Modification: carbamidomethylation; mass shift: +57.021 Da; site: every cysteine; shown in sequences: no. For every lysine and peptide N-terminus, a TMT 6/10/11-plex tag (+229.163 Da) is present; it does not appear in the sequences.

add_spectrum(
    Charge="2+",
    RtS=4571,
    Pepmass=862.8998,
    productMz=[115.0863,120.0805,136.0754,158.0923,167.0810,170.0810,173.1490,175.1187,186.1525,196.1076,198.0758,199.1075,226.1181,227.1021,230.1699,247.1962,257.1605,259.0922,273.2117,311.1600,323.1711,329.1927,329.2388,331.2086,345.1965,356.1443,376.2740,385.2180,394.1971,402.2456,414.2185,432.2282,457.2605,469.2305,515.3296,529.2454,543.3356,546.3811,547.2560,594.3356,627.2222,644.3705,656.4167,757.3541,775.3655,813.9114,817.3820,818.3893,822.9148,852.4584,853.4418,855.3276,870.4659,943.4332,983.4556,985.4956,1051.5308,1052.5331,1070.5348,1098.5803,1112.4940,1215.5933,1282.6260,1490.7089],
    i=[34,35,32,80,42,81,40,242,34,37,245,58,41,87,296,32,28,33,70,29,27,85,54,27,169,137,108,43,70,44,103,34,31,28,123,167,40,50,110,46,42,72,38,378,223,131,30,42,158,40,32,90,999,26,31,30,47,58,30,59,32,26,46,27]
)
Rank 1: DS(ph)DLDPEELAGVR
Reliability: near certain
Modifications: phosphorylation on S2
Molecular formula: C66[13C]4H115N17[15N]O30P
Calculated mass: 1723.7869 Da
Mass error: -1.1 ppm
Protein match: pre-rRNA 2'-O-ribose RNA methyltransferase FTSJ3 (FTSJ3, Q8IY81)
Species: Homo sapiens
Fragment matches: 870.47 is y(8); 757.35 is b(5)-98; 230.17 is cleaved tag; 175.12 is y(1); 345.20 is b(1); 529.25 is b(3)-98; 356.14 is int. PEE; 813.91 is precursor-98^2; 515.33 is y(5); 414.22 is b(2)-98; 855.33 is b(5); 227.10 is int. PE; 158.09 is y(1)-17; 644.37 is y(6); 1098.58 is y(10); 199.11 is int. PE-28; 1282.63 is y(12)-98; 402.25 is y(4); 385.22 is y(4)-17; 627.22 is b(3); 852.46 is y(8)-18; 259.09 is int. EE; 853.44 is y(8)-17; 1112.49 is b(8)-98; 983.46 is b(7)-98; 985.50 is y(9); 257.16 is y(2)-17; 469.23 is int. PEEL; 331.21 is y(3)

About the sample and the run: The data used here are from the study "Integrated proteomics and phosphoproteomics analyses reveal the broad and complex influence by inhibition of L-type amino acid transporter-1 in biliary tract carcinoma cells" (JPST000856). Biological source: Homo sapiens. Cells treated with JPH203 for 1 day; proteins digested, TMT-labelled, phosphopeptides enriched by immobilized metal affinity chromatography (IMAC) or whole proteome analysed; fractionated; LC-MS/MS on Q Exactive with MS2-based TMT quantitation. The sample: strain: HuCCT1; material: biliary tract cancer cells; extract: IMAC phosphopeptide enrichment. The digestion used trypsin. Note that the instrument was Q Exactive.